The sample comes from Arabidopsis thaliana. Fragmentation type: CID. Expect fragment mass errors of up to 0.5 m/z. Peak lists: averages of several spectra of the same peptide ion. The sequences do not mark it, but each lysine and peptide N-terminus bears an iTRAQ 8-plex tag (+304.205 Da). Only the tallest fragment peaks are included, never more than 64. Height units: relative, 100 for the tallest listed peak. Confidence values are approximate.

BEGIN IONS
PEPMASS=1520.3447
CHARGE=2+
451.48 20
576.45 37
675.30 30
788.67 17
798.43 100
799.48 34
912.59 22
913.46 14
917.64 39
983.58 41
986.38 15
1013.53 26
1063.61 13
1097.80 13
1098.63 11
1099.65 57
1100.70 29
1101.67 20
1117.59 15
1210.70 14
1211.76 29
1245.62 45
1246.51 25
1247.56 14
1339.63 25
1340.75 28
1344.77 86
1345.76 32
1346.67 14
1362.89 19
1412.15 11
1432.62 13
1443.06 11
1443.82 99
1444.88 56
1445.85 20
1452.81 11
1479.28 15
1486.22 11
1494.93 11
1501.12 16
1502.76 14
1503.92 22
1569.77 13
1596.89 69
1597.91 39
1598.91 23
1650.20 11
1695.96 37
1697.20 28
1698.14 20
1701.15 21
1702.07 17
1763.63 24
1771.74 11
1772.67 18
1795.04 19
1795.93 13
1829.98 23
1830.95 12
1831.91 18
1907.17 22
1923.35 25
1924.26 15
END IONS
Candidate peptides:
1) VGDVIESIQVVSGLENLANPSYK, 99%
Formula: C121[13C]14H223N33[15N]2O43
Calculated monoisotopic mass: 3038.6749 Da
Share of listed intensity explained: 61%
Bonds covered: 13 of 22
Organism: Arabidopsis thaliana
Stretches of unproven order: V1-D3, I5-E6, S7-I8, S12-G13, N16-L17, P20-K23
Labelled peaks:
- 576.45: b3
- 675.30: b4
- 798.43: y4
- 799.48: y4 iso1
- 912.59: y5
- 913.46: y5 iso1
- 917.64: b6
- 983.58: y6
- 1099.65: b8-18
- 1100.70: b8-18 iso1
- 1117.59: b8
- 1210.70: y8
- 1245.62: b9
- 1246.51: b9 iso1
- 1339.63: y9
- 1344.77: b10
- 1345.76: b10 iso1
- 1443.82: b11
- 1444.88: b11 iso1
- 1452.81: y10
- 1596.89: y12
- 1597.91: y12 iso1
- 1695.96: y13
- 1795.04: y14
- 1795.93: y14 iso1
- 1829.98: b15
- 1830.95: b15 iso1